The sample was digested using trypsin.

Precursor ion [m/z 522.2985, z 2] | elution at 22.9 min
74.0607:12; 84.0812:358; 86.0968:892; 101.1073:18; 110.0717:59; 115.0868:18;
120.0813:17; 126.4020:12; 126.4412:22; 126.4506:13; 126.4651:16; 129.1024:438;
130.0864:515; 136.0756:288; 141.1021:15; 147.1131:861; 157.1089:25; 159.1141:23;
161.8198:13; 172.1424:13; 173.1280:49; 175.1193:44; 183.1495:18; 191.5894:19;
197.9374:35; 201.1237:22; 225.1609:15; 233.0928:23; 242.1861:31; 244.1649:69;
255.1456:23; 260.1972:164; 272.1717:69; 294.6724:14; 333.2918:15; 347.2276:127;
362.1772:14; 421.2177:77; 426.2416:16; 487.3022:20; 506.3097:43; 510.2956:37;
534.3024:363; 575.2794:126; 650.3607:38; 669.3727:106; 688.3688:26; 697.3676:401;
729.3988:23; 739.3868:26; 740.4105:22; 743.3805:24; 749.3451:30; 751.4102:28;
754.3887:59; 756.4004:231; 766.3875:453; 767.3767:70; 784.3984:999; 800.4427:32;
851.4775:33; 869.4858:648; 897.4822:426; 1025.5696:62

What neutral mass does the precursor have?
The calculation (m/z − 1.00728) × 2 returns 1042.582 Da.

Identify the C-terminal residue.
Lysine (K)

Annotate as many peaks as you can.
784.3984 is b6+, 86.0968 is imm. L/I, 147.1131 is y1+, 869.4858 is y7-H2O+, 130.0864 is y1-NH3+, 766.3875 is b6-H2O+, 129.1024 is y1-H2O+, 897.4822 is b7+, 697.3676 is b5+, 534.3024 is b4+, 84.0812 is imm. K-NH3, 136.0756 is imm. Y, 756.4004 is a6+, 260.1972 is y2+, 347.2276 is y3+, 669.3727 is a5+, 421.2177 is b3+, 767.3767 is b6-NH3+, 173.1280 is int. SI-CO, 506.3097 is a4+, 510.2956 is y4+, 242.1861 is y2-H2O+, 201.1237 is int. SI, 101.1073 is imm. K, 74.0607 is imm. T

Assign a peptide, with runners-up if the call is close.
1. RYTIYSIK - 99%

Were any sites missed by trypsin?
Uncut after R1; total 1.

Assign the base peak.
m/z 784.3984 is due to b6+, that is, the first 6 residues (RYTIYS), charge 1+.

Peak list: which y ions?
y1, y2, y3 and y4.